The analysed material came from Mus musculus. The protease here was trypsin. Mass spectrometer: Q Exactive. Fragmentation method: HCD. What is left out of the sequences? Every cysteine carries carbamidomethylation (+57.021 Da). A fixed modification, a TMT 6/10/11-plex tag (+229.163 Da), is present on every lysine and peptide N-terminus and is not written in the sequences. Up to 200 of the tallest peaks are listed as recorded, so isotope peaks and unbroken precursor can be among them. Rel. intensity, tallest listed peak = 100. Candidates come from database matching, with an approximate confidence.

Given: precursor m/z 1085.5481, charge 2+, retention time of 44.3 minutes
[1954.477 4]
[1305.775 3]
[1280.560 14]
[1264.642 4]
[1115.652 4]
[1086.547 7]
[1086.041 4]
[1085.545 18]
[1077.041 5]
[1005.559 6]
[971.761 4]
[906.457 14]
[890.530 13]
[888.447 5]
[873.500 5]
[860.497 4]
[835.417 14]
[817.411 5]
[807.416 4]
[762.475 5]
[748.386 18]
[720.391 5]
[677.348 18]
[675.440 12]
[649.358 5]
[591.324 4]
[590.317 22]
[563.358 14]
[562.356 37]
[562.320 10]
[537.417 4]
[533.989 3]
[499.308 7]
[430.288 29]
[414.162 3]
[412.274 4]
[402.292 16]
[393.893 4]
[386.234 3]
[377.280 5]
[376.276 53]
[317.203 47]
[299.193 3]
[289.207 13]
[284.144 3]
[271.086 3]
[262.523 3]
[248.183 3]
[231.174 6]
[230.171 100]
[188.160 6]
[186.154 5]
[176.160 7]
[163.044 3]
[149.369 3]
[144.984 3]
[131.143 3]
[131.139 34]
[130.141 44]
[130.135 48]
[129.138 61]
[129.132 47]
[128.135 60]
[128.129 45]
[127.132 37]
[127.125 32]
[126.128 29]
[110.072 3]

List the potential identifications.
SLCSASAGSDDQSLWK
Reliability: 99%

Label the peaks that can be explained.
376.28  y1
562.36  y2
675.44  y3
762.48  y4
890.53  y5
1005.56  y6
1264.64  y9
317.20  b1
430.29  b2
590.32  b3
677.35  b4
748.39  b5
835.42  b6
906.46  b7
1280.56  b11
873.50  y5-NH3
412.27  b2-H2O
817.41  b6-H2O
888.45  b7-H2O
289.21  a1
402.29  a2
562.32  a3
649.36  a4
720.39  a5
1077.04  p-NH3++
1085.55  p++
230.17  tag ion
126.13  reporter
127.13  reporter
127.13  reporter
128.13  reporter
128.14  reporter
129.13  reporter
129.14  reporter
130.14  reporter
130.14  reporter
131.14  reporter
131.14  reporter
231.17  tag ion 13C
377.28  y1 13C
563.36  y2 13C
591.32  b3 13C
1086.04  p++ 13C
1086.55  p++ 13C2

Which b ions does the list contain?
b1, b2, b3, b4, b5, b6, b7 and b11.

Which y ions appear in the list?
y1, y2, y3, y4, y5, y6 and y9.

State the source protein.
Stromal interaction molecule 1 (Stim1, A0A1B0GQZ3), residues 175 to 190.